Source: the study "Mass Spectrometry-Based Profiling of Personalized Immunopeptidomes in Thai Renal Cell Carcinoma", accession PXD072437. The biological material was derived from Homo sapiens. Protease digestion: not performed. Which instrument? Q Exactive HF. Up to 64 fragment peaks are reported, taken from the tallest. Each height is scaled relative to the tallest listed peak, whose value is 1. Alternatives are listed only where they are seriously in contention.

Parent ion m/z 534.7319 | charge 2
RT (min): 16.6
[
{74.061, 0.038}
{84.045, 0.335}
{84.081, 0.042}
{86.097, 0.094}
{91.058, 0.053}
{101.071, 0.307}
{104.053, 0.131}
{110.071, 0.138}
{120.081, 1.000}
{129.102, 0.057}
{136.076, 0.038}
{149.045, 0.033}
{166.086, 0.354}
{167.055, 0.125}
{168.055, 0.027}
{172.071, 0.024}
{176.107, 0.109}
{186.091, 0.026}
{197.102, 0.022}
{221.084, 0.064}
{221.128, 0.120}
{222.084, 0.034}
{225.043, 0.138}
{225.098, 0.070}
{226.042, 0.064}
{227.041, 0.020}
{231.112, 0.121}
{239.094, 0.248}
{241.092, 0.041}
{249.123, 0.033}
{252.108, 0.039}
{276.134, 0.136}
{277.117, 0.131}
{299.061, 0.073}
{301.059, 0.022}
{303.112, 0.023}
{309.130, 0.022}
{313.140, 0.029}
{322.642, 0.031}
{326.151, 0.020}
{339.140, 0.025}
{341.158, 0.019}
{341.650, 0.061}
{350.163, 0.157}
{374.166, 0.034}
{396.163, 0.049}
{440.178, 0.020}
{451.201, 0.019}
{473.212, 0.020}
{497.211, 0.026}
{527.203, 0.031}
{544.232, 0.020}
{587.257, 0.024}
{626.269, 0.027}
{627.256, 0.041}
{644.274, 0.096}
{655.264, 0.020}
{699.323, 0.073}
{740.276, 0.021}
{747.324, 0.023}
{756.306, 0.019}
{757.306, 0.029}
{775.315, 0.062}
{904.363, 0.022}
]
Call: FTSHNGMQF
Confidence: 99%
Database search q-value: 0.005; Protein's organism: Homo sapiens; Measured neutral mass: 1067.449 Da
Identified fragments: 166.086 = y1 +F, 249.123 = b2 +FT, 473.212 = b4 +SH, 587.257 = b5 +N, 644.274 = b6 +G, 322.642 = b6^2+, 775.315 = b7 +M, 276.134 = y2-H2O, 277.117 = y2-NH3, 904.363 = y8-NH3, 231.112 = b2-H2O, 626.269 = b6-H2O, 627.256 = b6-NH3, 757.306 = b7-H2O, 221.128 = a2, 747.324 = a7, 172.071 = int(NG), 197.102 = int(SH-CO), 225.098 = int(SH), 252.108 = int(HN), 303.112 = int(NGM), 309.130 = int(HNG), 339.140 = int(SHN), 396.163 = int(SHNG), 74.061 = Imm-T, 84.045 = Imm-Q-NH3, 101.071 = Imm-Q, 104.053 = Imm-M, 110.071 = Imm-H, 120.081 = Imm-F